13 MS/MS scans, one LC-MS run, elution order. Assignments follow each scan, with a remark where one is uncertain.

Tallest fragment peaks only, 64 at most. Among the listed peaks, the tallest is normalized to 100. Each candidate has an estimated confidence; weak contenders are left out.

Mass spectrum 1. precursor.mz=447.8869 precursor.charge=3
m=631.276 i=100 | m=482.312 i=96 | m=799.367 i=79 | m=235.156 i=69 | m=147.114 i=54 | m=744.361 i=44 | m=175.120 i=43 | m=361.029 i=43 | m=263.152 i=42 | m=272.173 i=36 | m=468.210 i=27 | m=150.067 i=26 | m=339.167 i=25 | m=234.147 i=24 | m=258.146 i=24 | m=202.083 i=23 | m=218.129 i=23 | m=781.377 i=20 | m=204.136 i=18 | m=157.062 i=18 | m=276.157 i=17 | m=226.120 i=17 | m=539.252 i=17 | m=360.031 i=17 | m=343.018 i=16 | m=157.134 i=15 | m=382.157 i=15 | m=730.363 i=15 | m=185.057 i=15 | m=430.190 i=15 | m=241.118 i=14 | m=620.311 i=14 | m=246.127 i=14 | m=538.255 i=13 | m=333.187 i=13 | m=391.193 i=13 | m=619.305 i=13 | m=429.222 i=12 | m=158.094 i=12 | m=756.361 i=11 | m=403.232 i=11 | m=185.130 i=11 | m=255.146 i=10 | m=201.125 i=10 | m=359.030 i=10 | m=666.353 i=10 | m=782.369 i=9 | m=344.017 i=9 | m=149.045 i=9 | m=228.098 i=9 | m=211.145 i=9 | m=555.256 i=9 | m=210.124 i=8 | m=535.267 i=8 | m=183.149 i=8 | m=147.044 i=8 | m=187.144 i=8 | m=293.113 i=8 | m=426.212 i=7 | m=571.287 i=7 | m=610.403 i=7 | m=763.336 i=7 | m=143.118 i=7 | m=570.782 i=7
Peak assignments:
- 158.094: y1-NH3+
- 175.120: y1+
- 185.057: b2-NH3+
- 202.083: b2+
- 255.146: y2-NH3+
- 272.173: y2+
- 482.312: y4+
- 535.267: y9++
- 570.782: y10++
- 571.287: y10++ iso1
- 610.403: y5+
- 619.305: y11-NH3++
Assignment: SNADDDNKPIPR
How sure: almost certain
Modifications: none
Calculated mass: 1340.6321 Da
Explained intensity: 21%
Cleavages seen: 6 of 11

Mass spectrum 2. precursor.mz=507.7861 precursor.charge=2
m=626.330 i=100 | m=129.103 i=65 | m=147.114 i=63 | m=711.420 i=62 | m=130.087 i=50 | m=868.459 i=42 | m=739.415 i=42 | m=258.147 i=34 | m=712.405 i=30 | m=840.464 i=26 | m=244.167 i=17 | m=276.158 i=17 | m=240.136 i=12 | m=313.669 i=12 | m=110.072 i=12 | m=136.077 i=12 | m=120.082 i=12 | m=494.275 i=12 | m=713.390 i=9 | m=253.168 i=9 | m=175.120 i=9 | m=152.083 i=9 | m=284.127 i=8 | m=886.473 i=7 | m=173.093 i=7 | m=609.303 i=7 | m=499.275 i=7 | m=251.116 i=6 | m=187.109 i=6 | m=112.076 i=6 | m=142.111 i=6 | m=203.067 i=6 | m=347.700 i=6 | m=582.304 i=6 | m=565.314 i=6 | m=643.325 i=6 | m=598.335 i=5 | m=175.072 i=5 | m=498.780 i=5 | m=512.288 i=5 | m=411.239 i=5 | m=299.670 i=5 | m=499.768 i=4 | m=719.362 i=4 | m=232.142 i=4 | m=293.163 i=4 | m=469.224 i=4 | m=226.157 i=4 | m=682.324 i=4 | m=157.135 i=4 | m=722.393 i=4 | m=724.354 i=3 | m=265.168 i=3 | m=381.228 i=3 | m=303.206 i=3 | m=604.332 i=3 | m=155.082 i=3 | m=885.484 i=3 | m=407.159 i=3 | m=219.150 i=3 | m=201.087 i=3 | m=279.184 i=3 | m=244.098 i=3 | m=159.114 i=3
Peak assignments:
- 129.103: y1-H2O+
- 130.087: y1-NH3+
- 147.114: y1+
- 258.147: y2-H2O+
- 276.158: y2+
- 279.184: b2-NH3+
- 313.669: b5++
- 411.239: b3+
- 494.275: b4-H2O+
- 498.780: precursor-H2O++
- 499.275: precursor-NH3++
- 512.288: b4+
- 598.335: a5+
- 604.332: y5+
- 609.303: b5-NH3+
- 626.330: b5+
- 711.420: a6+
- 719.362: y6+
- 722.393: b6-NH3+
- 739.415: b6+
- 840.464: a7+
- 868.459: b7+
Assignment: (+26)-IRDTNIEK
How sure: highly likely
Modifications: an acetaldehyde adduct on the N-terminus
Calculated mass: 1013.5506 Da
Explained intensity: 67%
Cleavages seen: 6 of 7

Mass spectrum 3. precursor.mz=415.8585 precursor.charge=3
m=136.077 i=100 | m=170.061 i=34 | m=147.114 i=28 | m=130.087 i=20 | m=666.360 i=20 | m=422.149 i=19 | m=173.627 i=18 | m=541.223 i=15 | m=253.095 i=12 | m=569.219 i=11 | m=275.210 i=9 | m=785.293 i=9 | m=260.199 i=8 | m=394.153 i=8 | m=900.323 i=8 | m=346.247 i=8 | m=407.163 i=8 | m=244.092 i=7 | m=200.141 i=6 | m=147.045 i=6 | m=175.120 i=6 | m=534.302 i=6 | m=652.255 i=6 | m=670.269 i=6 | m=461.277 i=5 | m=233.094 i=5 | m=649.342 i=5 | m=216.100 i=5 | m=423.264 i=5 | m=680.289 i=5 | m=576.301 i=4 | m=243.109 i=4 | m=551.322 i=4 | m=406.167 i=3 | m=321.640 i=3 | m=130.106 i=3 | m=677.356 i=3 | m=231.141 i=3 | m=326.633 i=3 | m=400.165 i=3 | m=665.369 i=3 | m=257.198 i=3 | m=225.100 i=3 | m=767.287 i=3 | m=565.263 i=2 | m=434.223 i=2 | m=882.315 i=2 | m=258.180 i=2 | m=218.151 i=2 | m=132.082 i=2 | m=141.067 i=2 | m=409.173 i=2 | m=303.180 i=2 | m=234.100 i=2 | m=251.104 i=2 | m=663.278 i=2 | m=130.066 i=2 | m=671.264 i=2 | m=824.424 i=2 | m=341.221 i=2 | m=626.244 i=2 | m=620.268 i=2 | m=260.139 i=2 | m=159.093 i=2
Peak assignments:
- 175.120: y1+
- 303.180: y2+
- 400.165: y6-H2O++
- 406.167: b7++
- 409.173: y6++
- 434.223: y3+
- 565.263: b5+
- 663.278: b6-NH3+
- 680.289: b6+
Assignment: QGELHDMMQR via the M+1 peak
How sure: about even

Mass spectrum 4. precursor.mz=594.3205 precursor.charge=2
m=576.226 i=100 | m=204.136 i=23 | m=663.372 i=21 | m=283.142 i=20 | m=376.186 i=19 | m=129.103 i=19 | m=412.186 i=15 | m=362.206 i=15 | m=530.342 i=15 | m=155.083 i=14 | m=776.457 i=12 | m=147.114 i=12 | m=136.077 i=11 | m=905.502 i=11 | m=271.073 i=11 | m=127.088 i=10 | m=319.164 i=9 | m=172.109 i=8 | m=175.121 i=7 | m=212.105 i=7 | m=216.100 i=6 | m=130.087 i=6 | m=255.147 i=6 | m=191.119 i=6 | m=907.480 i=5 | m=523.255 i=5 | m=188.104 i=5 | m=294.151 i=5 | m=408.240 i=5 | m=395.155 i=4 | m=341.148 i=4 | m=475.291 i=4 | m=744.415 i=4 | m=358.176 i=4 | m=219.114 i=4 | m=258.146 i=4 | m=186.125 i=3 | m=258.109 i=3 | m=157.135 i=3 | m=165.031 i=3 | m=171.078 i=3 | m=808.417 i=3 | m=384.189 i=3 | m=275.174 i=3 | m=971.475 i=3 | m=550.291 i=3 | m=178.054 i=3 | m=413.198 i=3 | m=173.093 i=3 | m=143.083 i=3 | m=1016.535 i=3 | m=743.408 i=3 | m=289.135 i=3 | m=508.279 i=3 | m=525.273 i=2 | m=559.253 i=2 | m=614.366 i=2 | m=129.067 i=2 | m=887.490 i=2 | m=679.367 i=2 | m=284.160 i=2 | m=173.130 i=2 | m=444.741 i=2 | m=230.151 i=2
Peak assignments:
- 127.088: a2+
- 129.103: y1-H2O+
- 130.087: y1-NH3+
- 147.114: y1+
- 155.083: b2+
- 255.147: a3+
- 258.146: y2-NH3+
- 275.174: y2+
- 283.142: b3+
- 362.206: y3+
- 384.189: a4+
- 395.155: b4-NH3+
- 412.186: b4+
- 444.741: y8-NH3++
- 475.291: y4+
- 508.279: y9-H2O++
- 525.273: b5+
- 663.372: y6+
- 776.457: y7+
- 887.490: y8-H2O+
- 905.502: y8+
- 1016.535: y9-NH3+
Assignment: (+26)-AGQEISTISQK
How sure: highly likely
Modifications: an acetaldehyde adduct on the N-terminus
Calculated mass: 1186.6194 Da
Explained intensity: 37%
Cleavages seen: 8 of 10

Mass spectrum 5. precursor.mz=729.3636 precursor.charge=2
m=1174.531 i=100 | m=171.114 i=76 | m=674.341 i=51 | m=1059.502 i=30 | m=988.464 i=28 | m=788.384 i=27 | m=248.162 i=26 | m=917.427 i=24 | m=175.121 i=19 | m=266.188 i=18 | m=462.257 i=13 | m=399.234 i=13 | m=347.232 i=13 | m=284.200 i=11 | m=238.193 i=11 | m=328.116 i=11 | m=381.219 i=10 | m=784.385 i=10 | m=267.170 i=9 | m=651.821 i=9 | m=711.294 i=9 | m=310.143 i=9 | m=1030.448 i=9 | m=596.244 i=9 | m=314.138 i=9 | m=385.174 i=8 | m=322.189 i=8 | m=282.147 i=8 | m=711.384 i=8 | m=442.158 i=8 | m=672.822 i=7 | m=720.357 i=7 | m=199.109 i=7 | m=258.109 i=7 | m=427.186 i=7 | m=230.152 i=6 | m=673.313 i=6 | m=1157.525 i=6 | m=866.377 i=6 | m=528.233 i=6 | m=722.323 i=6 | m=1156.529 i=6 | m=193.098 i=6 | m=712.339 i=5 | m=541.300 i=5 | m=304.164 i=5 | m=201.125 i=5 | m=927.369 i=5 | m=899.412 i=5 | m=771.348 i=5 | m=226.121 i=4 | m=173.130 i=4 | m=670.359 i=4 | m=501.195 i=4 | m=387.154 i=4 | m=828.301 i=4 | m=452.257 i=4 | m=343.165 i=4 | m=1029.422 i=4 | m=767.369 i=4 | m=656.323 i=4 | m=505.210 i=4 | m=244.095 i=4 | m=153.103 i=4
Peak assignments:
- 173.130: VT-CO internal
- 201.125: VT internal
- 230.152: y2-H2O+
- 244.095: EN internal
- 248.162: y2+
- 258.109: DAA internal
- 266.188: b2-H2O+
- 267.170: b2-NH3+
- 284.200: b2+
- 328.116: PDD internal
- 347.232: y3+
- 381.219: b3-H2O+
- 387.154: DAAE internal
- 427.186: PDDV internal
- 442.158: NPDD internal
- 452.257: b4-H2O+
- 462.257: y4+
- 528.233: PDDVT internal
- 541.300: b5+
- 656.323: y6-H2O+
- 672.822: y12++
- 674.341: y6+
- 720.357: precursor-H2O++
- 767.369: b7-NH3+
- 784.385: b7+
- 788.384: y7+
- 899.412: y8-H2O+
- 917.427: y8+
- 988.464: y9+
- 1059.502: y10+
- 1156.529: y11-H2O+
- 1157.525: y11-H2O+ iso1
- 1174.531: y11+
Assignment: LK(ac)DAAENPDDVTK
How sure: about even
Lower-ranked matches: (ac)-LKDAAENPDDVTK (about even)

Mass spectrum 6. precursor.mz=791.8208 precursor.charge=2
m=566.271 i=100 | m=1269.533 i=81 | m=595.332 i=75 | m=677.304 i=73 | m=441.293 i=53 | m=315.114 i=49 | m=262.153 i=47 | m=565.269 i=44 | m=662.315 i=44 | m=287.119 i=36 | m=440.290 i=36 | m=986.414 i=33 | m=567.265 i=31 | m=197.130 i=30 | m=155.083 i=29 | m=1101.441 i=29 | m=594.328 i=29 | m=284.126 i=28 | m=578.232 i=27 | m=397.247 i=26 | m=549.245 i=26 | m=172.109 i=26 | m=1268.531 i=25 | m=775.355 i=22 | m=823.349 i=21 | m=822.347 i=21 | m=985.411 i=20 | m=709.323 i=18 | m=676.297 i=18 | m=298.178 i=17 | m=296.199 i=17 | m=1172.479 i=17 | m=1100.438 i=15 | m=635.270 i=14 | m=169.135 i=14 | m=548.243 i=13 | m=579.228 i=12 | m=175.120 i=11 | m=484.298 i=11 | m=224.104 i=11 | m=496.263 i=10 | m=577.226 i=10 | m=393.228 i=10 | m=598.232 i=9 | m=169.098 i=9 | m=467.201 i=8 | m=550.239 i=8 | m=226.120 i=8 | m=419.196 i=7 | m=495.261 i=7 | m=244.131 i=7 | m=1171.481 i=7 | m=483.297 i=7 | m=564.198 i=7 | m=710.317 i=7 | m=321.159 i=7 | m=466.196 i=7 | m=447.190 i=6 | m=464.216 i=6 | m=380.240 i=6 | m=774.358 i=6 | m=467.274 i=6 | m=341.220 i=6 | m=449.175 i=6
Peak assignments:
- 155.083: b2+
- 175.120: y1+
- 262.153: y2+
- 284.126: PAD internal
- 287.119: a3+
- 315.114: b3+
- 447.190: y4-NH3+
- 464.216: y4+
- 598.232: b6+
- 662.315: y6+
- 822.347: y7+
- 823.349: y7+ iso1
- 985.411: y8+
- 1100.438: y9+
- 1171.481: y10+
- 1268.531: y11+
Assignment: (+26)-AGC(cam)PADYC(cam)PTSDSR
How sure: highly likely
Modifications: an acetaldehyde adduct on the N-terminus, carbamidomethylation on C3 and carbamidomethylation on C8
Calculated mass: 1581.6188 Da
Explained intensity: 26%
Cleavages seen: 10 of 13

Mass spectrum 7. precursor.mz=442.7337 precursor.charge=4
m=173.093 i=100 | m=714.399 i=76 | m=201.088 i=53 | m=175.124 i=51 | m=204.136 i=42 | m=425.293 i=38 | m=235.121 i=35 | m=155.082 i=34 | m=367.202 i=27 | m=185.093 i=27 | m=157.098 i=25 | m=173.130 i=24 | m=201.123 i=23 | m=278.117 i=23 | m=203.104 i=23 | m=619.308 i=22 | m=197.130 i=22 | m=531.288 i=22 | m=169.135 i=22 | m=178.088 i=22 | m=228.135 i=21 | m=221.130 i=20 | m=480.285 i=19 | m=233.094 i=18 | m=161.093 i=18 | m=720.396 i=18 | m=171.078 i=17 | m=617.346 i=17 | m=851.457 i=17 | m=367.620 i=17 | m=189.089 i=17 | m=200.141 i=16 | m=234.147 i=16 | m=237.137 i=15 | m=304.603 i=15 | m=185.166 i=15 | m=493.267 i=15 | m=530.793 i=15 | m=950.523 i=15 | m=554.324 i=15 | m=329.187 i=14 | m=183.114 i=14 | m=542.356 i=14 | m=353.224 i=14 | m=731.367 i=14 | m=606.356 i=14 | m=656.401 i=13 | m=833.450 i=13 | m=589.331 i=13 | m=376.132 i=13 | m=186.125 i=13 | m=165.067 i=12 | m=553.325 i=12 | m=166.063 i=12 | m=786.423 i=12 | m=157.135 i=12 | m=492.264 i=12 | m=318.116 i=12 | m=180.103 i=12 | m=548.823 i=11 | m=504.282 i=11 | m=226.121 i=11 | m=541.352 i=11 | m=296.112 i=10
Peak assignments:
- 173.093: a2+
- 186.125: y2-H2O+
- 201.088: b2+
- 204.136: y2+
- 329.187: TVQ internal
- 367.202: y3+
- 480.285: y4+
- 531.288: y9-NH3++
- 589.331: y10++
- 617.346: y5+
- 714.399: y6+
- 851.457: y7+
- 950.523: y8+
Assignment: AETTSTVQVHPHLYGK
How sure: more likely than not

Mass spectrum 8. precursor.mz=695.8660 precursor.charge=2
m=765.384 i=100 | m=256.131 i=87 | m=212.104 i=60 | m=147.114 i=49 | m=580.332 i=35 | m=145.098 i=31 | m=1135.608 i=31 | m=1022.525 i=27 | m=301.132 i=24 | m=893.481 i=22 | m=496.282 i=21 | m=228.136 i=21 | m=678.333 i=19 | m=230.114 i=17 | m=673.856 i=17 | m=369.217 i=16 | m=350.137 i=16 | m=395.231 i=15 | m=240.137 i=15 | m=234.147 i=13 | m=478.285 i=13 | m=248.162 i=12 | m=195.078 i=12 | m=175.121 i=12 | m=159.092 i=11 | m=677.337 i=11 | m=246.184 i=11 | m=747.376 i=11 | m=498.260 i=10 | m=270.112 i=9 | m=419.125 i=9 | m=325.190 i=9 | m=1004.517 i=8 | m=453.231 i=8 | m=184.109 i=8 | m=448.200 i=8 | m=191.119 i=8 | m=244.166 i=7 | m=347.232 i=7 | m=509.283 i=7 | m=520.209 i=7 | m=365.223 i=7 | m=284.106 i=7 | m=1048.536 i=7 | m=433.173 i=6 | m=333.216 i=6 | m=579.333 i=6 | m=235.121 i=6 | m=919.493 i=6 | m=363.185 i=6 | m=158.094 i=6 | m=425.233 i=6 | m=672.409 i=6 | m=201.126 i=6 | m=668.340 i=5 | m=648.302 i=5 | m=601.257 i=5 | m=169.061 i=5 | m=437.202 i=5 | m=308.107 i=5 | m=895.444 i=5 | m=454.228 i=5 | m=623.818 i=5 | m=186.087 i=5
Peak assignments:
- 147.114: y1+
- 228.136: a2+
- 246.184: y2+
- 256.131: b2+
- 270.112: PGD internal
- 333.216: y3+
- 369.217: b3+
- 433.173: PGDY internal
- 496.282: y4+
- 498.260: b4+
- 520.209: PGDYS internal
- 623.818: y11-NH3++
- 747.376: y7-H2O+
- 765.384: y7+
- 893.481: y8+
- 1004.517: y9-H2O+
- 1022.525: y9+
- 1135.608: y10+
Assignment: (+26)-TQIEKPGDYSVK
How sure: highly likely
Modifications: an acetaldehyde adduct on the N-terminus
Calculated mass: 1389.7140 Da
Explained intensity: 46%
Cleavages seen: 8 of 11

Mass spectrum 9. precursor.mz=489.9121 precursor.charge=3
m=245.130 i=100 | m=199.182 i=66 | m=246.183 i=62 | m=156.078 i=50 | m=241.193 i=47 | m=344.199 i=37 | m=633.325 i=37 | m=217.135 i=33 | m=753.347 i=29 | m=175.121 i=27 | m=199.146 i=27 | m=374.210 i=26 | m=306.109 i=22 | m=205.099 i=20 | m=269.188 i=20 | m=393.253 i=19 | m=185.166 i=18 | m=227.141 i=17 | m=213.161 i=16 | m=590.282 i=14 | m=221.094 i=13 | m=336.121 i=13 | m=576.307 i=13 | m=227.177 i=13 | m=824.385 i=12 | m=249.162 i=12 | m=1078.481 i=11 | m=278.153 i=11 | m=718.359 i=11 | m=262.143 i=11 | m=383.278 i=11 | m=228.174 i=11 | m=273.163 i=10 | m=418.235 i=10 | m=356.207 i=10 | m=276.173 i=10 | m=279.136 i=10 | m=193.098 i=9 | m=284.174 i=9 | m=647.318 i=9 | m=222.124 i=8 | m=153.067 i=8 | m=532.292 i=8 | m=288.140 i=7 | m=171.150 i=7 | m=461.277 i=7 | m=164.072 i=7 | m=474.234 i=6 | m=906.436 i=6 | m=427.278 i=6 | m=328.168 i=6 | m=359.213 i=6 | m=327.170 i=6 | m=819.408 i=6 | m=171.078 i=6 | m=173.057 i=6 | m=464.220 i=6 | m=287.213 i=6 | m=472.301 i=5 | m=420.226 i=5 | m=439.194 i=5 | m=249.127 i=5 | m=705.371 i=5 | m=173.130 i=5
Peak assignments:
- 156.078: y1+
- 199.182: a2+
- 227.177: b2+
- 284.174: y2+
- 532.292: y4+
- 647.318: y5+
- 718.359: y6+
- 819.408: y7+
- 906.436: y8+
- 1078.481: y10+
Assignment: IIYGDSTADTFKH
How sure: almost certain
Modifications: none
Calculated mass: 1466.7042 Da
Explained intensity: 18%
Cleavages seen: 9 of 12
Peptide ends: one end was not made by the enzyme

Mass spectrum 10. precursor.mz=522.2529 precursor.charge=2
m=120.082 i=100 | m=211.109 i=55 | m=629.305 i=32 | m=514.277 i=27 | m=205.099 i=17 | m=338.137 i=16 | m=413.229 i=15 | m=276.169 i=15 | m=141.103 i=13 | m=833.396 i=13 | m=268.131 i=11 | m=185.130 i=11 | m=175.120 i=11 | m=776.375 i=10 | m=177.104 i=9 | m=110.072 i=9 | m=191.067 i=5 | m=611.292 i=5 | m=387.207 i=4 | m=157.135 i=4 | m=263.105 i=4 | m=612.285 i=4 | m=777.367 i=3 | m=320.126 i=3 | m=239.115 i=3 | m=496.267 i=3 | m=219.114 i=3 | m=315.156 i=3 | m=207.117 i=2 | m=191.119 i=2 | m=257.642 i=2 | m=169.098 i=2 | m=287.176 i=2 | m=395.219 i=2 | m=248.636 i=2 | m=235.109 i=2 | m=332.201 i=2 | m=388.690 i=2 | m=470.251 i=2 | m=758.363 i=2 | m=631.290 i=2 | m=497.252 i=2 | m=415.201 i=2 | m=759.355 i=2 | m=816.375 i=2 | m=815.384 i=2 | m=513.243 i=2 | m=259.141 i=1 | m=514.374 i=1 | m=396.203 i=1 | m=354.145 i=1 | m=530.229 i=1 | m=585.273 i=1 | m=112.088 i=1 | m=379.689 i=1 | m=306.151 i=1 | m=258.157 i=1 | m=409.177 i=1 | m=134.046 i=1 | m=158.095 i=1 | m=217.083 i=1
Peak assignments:
- 110.072: Imm-H
- 112.088: Imm-R-NH3
- 120.082: Imm-F
- 158.095: y1-NH3+
- 175.120: y1+
- 177.104: GF-CO internal
- 205.099: GF internal
- 211.109: b2+
- 217.083: DT internal
- 235.109: FD-CO internal
- 239.115: TH internal
- 248.636: y4-H2O++
- 257.642: y4++
- 258.157: y2-H2O+
- 259.141: y2-NH3+
- 263.105: FD internal
- 268.131: b3+
- 276.169: y2+
- 306.151: y5-H2O++
- 315.156: y5++
- 320.126: GFD internal
- 354.145: DTH internal
- 379.689: y6-H2O++
- 387.207: a4+
- 388.690: y6++
- 395.219: y3-H2O+
- 396.203: y3-NH3+
- 413.229: y3+
- 415.201: b4+
- 496.267: y4-H2O+
- 497.252: y4-NH3+
- 513.243: precursor-H2O++
- 514.277: y4+
- 530.229: b5+
- 611.292: y5-H2O+
- 629.305: y5+
- 758.363: y6-H2O+
- 759.355: y6-NH3+
- 776.375: y6+
- 815.384: y7-H2O+
- 816.375: y7-NH3+
- 833.396: y7+
Assignment: IN(-nh3)GFDTHTR
How sure: more likely than not

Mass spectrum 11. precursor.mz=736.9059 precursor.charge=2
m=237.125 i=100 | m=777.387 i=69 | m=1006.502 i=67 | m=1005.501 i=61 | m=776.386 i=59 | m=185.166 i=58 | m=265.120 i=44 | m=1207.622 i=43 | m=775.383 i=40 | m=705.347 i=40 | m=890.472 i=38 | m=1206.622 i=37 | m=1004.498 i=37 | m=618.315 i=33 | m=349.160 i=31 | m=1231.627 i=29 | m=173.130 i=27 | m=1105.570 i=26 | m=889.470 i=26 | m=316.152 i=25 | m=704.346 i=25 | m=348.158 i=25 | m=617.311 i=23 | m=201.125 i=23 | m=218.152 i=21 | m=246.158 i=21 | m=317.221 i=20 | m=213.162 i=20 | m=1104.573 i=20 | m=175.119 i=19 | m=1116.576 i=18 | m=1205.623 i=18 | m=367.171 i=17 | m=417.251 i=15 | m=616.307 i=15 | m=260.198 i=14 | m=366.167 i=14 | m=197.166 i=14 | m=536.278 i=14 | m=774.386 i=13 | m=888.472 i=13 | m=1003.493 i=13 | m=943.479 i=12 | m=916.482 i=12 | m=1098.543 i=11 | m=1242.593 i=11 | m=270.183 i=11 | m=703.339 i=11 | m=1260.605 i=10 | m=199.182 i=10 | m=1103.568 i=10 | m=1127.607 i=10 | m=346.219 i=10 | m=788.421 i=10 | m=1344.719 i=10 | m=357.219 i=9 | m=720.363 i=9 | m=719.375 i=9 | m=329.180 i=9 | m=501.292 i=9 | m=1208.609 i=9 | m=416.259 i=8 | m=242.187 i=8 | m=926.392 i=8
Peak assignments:
- 201.125: y2-NH3+
- 218.152: y2+
- 242.187: b2+
- 329.180: y3-NH3+
- 357.219: b3+
- 417.251: y4+
- 616.307: y11++
- 788.421: y7+
- 916.482: y8+
- 943.479: b8+
- 1127.607: b10+
- 1231.627: y11+
- 1344.719: y12+
Assignment: KIDSLQEELAQAK
How sure: highly likely
Modifications: none
Calculated mass: 1471.7882 Da
Explained intensity: 12%
Cleavages seen: 9 of 12
Peptide ends: one end was not made by the enzyme

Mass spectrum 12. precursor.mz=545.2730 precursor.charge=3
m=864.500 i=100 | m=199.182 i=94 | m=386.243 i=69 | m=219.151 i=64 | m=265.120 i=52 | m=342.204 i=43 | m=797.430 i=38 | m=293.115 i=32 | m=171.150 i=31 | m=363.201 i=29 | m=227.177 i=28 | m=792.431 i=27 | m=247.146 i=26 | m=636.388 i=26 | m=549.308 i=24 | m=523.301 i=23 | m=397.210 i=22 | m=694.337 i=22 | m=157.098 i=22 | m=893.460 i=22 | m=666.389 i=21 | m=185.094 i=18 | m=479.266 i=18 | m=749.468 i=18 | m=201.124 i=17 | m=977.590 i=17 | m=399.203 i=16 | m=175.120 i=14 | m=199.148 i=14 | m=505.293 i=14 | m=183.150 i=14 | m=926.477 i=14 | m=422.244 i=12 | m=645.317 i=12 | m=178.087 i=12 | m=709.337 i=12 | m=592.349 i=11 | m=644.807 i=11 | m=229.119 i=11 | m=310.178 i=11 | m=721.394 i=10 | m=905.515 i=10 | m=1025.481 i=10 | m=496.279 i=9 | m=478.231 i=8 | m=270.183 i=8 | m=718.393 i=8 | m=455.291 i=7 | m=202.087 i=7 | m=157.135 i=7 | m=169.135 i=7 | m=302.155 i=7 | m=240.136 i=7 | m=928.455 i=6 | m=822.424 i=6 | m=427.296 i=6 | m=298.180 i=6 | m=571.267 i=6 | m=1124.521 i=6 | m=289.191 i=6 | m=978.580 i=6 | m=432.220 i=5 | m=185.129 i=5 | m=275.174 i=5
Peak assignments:
- 175.120: y1+
- 219.151: a2+
- 247.146: b2+
- 363.201: y3+
- 399.203: y6++
- 478.231: y4+
- 571.267: y9++
- 644.807: y10++
- 694.337: y11++
- 1124.521: y9-NH3+
Assignment: FVVFTQDYRN(deam)STR
How sure: highly likely
Modifications: deamidation on N10
Calculated mass: 1632.7896 Da
Explained intensity: 16%
Cleavages seen: 7 of 12

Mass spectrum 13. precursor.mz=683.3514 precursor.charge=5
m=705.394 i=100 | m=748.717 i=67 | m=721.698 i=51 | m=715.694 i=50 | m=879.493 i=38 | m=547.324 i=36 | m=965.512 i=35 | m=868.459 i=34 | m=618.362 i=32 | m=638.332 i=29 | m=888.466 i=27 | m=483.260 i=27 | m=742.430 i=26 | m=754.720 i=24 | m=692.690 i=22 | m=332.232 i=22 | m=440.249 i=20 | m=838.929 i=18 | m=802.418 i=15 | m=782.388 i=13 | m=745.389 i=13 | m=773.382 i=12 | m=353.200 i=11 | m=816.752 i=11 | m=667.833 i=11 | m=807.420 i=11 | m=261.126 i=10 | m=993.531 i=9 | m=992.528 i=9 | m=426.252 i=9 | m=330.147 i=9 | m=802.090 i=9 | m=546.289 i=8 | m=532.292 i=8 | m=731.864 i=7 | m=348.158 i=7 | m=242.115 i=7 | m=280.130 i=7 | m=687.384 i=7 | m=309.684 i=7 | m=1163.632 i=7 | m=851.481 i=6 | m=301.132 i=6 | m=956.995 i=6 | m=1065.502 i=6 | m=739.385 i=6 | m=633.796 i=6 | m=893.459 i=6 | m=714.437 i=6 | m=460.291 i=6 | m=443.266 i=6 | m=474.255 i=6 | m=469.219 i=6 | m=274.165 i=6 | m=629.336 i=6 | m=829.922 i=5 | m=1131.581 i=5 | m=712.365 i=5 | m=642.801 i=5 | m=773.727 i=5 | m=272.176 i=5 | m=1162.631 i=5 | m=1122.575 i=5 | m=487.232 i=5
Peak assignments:
- 261.126: PY internal
- 274.165: y4++
- 301.132: HY internal
- 309.684: y5++
- 330.147: PYS-H2O internal
- 332.232: y2+
- 348.158: PYS internal
- 353.200: y6++
- 440.249: b7++
- 443.266: y3-NH3+
- 460.291: y3+
- 474.255: y8-H2O++
- 483.260: y8++
- 487.232: VHYS internal
- 532.292: b4+
- 546.289: b9++
- 547.324: y4+
- 618.362: y5+
- 638.332: b16+++
- 667.833: b11++
- 687.384: y6-H2O+
- 692.690: b17+++
- 705.394: y6+
- 714.437: a6+
- 721.698: b18+++
- 731.864: b12++
- 742.430: b6+
- 754.720: b19+++
- 773.382: b13-H2O++
- 782.388: b13++
- 816.752: b20+++
- 829.922: b14-H2O++
- 838.929: b14++
- 868.459: y7+
- 879.493: b7+
- 888.466: b15++
- 956.995: b16++
- 965.512: y8+
- 1122.575: b19-H2O++
- 1131.581: b19++
Assignment: FRVEPLHPDQDQTLVHYSVWPYSASQK(cam)K
How sure: more likely than not
Lower-ranked matches: FRVEPLHPDQDQTLVHYSVWPYSASQKK(cam) (less likely)

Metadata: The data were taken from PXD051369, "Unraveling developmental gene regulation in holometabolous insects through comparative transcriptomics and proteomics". The sample comes from Bombyx mori. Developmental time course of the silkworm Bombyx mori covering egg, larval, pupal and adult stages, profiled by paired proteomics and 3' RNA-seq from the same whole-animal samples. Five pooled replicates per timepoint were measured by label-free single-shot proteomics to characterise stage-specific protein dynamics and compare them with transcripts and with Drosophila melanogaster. Enzyme used for proteolysis: trypsin. Fragmentation: HCD; instrument: Orbitrap Exploris 480.